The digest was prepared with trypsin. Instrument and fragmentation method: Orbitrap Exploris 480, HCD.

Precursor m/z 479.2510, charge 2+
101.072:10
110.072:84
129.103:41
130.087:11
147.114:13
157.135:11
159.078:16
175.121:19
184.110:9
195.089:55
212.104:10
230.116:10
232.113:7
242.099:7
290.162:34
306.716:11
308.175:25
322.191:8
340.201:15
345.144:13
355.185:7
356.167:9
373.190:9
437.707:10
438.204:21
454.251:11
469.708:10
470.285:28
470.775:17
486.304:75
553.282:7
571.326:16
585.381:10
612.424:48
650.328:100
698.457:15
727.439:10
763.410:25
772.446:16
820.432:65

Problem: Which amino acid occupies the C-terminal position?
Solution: Arginine (R)

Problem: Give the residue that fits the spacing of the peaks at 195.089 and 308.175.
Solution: The separation is 113.086, consistent with leucine or isoleucine (L/I) at residue mass 113.084.

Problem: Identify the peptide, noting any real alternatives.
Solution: HGLPYSQR
P(correct): 99%
Next best: none found

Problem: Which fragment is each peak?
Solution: {"175.121": "y1+", "553.282": "y4+", "650.328": "y5+", "763.410": "y6+", "820.432": "y7+", "195.089": "b2+", "308.175": "b3+", "373.190": "y3-NH3+", "290.162": "b3-H2O+", "101.072": "Imm-Q", "110.072": "Imm-H"}

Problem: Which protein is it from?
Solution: FAD-dependent oxidoreductase (C3Y92_03775, A0A4P6HYJ1, Solidesulfovibrio carbinolicus), residues 223 to 230.

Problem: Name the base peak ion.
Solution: The peak at m/z 650.328 comes from y5+, that is, the last 5 residues (PYSQR), charge 1+.